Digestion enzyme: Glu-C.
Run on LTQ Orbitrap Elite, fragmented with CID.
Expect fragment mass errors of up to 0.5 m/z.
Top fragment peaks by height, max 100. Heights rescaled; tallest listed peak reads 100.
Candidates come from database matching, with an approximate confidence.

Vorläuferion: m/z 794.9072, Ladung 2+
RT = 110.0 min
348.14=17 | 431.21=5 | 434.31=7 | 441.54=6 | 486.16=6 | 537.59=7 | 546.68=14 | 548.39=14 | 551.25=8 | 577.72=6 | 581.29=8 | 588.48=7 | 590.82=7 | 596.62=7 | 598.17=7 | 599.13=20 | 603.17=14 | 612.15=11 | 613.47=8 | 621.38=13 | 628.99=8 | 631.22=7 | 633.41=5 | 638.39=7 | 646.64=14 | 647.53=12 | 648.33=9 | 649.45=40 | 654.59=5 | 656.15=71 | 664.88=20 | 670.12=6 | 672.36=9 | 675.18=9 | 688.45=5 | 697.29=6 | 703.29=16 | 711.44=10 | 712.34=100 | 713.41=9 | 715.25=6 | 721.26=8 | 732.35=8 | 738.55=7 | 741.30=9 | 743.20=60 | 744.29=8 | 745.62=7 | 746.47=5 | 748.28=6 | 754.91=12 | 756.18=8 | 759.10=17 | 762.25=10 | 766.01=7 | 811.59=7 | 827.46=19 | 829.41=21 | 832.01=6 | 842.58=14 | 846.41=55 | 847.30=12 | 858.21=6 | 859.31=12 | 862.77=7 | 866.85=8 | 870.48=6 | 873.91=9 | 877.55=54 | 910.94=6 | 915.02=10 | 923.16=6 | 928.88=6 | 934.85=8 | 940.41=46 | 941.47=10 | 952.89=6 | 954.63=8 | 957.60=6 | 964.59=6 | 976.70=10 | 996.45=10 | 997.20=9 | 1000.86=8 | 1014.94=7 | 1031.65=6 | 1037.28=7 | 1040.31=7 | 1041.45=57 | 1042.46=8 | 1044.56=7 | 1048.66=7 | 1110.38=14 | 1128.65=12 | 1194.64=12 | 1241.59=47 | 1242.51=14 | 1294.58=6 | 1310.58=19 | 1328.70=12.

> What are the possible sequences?
  (ac)-AEGNKAVDLTSLSLE | very strong, 99%

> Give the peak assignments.
348.14: y_3; 548.39: y_5; 588.48: y_11 2+; 613.47: b_6; 631.22: y_6-H2O; 649.45: y_6; 664.88: b_13 2+ or y_13-H2O 2+; 712.34: b_7; 713.41: b_7 13C; 738.55: y_14 2+; 762.25: y_7; 827.46: b_8; 877.55: y_8; 940.41: b_9; 941.47: b_9 13C; 976.70: y_9; 1041.45: b_10; 1042.46: b_10 13C; 1110.38: b_11-H2O; 1128.65: b_11; 1241.59: b_12; 1242.51: b_12 13C; 1310.58: b_13-H2O; 1328.70: b_13

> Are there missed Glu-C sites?
The chain stayed uncut after E2, which makes 1.

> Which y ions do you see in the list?
y3, y5, y6, y7, y8, y9, y11 and y14.